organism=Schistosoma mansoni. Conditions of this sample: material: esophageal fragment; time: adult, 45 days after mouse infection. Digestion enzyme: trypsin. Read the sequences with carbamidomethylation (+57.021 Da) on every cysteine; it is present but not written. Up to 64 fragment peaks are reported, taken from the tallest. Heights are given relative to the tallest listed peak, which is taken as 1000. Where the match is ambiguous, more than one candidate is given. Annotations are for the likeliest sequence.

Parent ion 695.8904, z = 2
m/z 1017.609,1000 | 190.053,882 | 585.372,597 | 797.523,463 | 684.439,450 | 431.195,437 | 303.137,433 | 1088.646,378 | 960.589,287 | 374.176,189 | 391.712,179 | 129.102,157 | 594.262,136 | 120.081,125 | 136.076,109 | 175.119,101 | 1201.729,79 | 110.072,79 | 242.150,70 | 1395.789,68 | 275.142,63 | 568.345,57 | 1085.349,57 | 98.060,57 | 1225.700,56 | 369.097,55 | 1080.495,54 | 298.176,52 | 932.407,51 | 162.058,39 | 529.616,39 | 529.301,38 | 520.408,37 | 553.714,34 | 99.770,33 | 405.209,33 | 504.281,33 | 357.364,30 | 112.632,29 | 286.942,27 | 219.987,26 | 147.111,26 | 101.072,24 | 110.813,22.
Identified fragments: 136.076 [imm. Y] | 162.058 [a1] | 175.119 [y1] | 190.053 [b1] | 242.150 [LAG internal] | 275.142 [a2] | 298.176 [PSL internal] | 303.137 [b2] | 374.176 [b3] | 431.195 [b4] | 568.345 [y5-NH3] | 585.372 [y5] | 594.262 [b5] | 684.439 [y6] | 797.523 [y7] | 960.589 [y8] | 1017.609 [y9] | 1088.646 [y10] | 1201.729 [y11]
Best hit: (+42.01)-M(+15.99)LAGYLVPSLIR, 0.99
Precursor mass error: -2.0 ppm | Organism: Schistosoma mansoni | Precursor neutral mass: 1389.766 Da | Residues whose order the peaks leave open: P8-I11